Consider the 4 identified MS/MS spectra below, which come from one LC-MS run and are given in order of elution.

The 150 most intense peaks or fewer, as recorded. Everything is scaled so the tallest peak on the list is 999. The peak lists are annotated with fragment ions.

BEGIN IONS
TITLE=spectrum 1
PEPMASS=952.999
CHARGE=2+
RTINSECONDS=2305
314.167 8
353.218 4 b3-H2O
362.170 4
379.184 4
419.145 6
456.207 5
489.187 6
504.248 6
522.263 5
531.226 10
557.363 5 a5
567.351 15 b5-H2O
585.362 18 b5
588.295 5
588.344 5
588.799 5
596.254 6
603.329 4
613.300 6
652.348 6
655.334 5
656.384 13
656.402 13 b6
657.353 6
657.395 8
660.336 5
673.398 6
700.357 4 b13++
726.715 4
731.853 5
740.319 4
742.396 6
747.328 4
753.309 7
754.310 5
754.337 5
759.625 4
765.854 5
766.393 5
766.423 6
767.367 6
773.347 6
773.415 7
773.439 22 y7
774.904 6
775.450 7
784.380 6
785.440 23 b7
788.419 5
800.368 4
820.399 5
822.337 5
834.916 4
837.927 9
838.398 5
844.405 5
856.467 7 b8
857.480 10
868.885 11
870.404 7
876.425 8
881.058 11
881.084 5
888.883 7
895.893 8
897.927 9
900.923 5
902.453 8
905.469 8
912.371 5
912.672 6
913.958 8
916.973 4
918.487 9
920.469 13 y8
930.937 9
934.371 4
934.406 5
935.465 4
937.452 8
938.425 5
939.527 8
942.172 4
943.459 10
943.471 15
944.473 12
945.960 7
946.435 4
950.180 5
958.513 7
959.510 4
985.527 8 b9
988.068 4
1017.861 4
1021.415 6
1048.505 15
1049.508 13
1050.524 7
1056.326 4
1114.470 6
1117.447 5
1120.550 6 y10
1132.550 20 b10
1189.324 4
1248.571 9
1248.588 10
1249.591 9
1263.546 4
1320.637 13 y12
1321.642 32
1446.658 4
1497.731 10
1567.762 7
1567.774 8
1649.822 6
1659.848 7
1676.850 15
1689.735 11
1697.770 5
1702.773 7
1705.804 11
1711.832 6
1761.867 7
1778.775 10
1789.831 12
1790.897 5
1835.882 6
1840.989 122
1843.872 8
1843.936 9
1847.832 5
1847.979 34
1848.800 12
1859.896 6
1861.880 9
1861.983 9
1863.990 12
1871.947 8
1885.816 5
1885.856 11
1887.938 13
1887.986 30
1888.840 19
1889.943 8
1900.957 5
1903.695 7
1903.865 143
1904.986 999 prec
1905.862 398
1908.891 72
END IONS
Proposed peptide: KEITLAEAEM(ox)PGLM(ox)AIR
Reliability: high, 90%
Share of listed intensity explained: 40%
Backbone bonds with an ion: 7 of 16
Protein match: Adenosylhomocysteinase (ahcY, A0A3M7TG64)
Residues the ladder does not order: K1-L5, P11-L13, M14-R17

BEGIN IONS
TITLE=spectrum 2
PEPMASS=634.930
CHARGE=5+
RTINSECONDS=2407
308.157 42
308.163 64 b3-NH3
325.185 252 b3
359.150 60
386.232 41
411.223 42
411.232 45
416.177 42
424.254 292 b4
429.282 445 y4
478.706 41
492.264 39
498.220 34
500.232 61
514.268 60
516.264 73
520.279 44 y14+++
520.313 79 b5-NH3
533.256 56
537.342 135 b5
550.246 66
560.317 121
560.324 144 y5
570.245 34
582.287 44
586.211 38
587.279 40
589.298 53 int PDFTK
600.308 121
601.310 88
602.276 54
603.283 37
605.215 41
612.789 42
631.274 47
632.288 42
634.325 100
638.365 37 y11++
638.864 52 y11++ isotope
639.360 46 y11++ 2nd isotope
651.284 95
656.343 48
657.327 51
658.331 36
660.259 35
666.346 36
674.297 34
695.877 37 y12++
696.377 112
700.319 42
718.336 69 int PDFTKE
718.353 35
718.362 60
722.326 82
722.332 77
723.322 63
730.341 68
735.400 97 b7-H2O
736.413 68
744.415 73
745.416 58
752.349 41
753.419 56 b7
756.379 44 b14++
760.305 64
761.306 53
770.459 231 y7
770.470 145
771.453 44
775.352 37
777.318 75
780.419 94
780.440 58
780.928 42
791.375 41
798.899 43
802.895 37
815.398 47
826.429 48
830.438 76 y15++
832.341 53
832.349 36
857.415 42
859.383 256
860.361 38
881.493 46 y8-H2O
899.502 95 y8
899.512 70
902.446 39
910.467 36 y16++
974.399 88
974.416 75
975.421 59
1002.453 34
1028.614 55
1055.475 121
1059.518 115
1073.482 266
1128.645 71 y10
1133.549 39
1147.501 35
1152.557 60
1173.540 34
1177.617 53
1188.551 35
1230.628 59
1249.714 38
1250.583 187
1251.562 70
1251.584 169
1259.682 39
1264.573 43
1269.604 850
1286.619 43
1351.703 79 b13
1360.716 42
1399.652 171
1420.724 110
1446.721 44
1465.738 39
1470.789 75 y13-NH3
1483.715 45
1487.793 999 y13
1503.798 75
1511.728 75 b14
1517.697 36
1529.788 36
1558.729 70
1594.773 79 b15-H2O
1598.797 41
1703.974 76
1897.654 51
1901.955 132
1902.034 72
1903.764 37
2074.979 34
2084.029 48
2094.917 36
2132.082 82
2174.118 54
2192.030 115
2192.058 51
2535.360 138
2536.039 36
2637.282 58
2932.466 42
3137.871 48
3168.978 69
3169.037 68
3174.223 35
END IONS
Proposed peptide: NPLVISEVKPGC(cam)GC(cam)TAPDFTKEPIMPGKK
Reliability: high, 90%
Share of listed intensity explained: 31%
Backbone bonds with an ion: 15 of 28
Residues the ladder does not order: N1-L3, S6-E7, V8-G13, T20-K21, P23-I24, P26-K29

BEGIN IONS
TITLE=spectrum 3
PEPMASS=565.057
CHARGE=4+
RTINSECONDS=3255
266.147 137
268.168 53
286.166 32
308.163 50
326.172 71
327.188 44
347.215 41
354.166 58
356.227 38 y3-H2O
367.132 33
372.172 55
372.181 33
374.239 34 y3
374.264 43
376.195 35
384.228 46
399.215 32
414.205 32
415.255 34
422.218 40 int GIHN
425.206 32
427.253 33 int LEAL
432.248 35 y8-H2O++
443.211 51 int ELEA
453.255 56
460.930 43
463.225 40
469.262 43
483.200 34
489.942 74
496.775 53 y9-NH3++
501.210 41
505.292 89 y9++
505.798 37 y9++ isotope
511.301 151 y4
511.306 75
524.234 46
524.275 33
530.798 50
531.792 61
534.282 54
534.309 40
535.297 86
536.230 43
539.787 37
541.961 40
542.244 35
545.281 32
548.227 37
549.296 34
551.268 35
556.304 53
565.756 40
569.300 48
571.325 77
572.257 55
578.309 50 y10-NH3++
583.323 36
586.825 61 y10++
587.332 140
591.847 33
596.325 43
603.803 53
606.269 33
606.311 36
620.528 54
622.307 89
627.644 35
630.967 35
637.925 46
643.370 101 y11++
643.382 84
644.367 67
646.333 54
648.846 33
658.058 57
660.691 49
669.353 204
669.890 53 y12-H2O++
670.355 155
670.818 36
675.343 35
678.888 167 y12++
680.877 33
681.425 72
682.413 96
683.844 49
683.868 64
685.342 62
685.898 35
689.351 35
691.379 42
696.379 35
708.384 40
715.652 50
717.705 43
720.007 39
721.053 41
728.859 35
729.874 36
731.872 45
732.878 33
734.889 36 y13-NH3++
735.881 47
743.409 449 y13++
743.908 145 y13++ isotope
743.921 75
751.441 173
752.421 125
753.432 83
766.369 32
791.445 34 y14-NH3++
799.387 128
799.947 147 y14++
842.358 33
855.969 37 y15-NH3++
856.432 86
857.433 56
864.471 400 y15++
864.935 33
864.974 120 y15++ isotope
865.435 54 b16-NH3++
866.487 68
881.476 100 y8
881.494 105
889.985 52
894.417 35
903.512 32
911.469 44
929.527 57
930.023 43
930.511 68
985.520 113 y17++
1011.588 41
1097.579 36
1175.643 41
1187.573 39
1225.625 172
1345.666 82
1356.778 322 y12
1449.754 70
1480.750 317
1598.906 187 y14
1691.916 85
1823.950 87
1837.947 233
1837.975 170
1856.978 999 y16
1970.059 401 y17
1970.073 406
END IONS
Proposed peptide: VSTIEELEALYKEAGIHNIK
Reliability: very high, 99%
Share of listed intensity explained: 37%
Backbone bonds with an ion: 12 of 19
Residues the ladder does not order: V1-T3, E13-I16, N18-K20

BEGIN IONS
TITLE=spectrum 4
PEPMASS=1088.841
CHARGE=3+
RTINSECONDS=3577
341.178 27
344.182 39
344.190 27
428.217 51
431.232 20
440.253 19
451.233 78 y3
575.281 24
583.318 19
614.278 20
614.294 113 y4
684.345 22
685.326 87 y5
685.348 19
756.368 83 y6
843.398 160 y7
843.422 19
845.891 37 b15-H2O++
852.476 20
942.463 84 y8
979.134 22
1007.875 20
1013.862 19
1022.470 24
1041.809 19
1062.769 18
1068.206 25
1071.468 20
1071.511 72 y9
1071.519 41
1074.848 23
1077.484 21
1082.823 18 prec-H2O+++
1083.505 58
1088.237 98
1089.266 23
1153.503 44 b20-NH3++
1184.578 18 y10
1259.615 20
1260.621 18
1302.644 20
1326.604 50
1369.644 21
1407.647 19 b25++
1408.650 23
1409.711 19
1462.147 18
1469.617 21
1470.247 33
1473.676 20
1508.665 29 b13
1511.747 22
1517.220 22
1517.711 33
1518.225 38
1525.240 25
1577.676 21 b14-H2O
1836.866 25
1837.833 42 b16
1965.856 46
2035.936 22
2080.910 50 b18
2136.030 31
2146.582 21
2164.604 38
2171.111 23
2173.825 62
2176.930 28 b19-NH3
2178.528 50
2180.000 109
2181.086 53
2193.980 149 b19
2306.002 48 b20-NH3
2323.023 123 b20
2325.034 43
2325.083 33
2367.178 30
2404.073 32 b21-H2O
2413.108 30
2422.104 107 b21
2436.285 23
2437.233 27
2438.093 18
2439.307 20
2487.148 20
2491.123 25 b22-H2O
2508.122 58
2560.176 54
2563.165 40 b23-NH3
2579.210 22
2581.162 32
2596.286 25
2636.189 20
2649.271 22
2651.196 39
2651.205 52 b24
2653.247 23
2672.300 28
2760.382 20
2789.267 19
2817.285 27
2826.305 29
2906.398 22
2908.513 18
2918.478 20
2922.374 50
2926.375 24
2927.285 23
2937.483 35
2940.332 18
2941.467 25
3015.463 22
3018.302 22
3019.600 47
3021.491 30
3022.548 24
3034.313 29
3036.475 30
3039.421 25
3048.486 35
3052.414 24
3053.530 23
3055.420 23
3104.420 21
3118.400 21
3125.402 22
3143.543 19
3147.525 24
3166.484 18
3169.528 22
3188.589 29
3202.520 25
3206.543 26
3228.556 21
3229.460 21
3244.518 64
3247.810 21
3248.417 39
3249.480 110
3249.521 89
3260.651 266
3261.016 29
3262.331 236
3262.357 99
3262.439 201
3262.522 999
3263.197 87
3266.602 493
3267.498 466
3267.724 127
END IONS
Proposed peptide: SLYSSHM(ox)LDLSEESLEENLEVSAAYFER
Reliability: high, 90%
Share of listed intensity explained: 19%
Backbone bonds with an ion: 10 of 27
Protein match: Fructose-bisphosphate aldolase (D1632_02470, A0A3M7LDN2)
Residues the ladder does not order: S1-E13, S14-E16, E17-N18, F26-R28

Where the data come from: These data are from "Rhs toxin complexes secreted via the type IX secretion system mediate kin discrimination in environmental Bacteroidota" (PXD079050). Taxonomy: Chryseobacterium nematophagum. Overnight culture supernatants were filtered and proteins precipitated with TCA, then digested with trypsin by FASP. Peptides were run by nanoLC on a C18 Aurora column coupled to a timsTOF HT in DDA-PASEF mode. Digest: trypsin. Instrument of acquisition: timsTOF HT.